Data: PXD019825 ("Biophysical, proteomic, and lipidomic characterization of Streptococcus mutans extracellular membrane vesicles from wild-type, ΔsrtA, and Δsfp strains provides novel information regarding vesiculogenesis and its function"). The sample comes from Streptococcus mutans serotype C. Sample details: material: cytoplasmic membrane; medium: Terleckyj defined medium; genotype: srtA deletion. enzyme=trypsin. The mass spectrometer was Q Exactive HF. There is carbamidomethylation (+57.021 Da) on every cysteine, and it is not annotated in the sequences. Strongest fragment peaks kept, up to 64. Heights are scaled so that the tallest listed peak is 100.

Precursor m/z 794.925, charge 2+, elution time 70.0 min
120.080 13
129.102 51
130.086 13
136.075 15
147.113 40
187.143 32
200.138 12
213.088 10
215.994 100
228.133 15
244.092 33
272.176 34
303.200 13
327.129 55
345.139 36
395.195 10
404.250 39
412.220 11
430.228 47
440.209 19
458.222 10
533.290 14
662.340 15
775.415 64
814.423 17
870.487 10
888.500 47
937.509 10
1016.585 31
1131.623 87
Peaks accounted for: y1 = 147.113, y3 = 303.200, y4 = 404.250, y5 = 533.290, y6 = 662.340, y7 = 775.415, y8 = 888.500, y9 = 1016.585, y10 = 1131.623, b3 = 244.092, b4 = 345.139, b5 = 458.222, b8 = 814.423, y1-H2O = 129.102, y1-NH3 = 130.086, y8-H2O = 870.487, b4-H2O = 327.129, b5-H2O = 440.209, a5 = 430.228
Best hit: GGETIDKIIEETGVK
Estimated probability: 99%
Mods: none
Intensity explained: 71%
Bond coverage: 11 of 14
Protein's organism: Streptococcus mutans
Neutral mass: 1587.835 Da
Order not fixed by the main ion series: G1-E3, G13-V14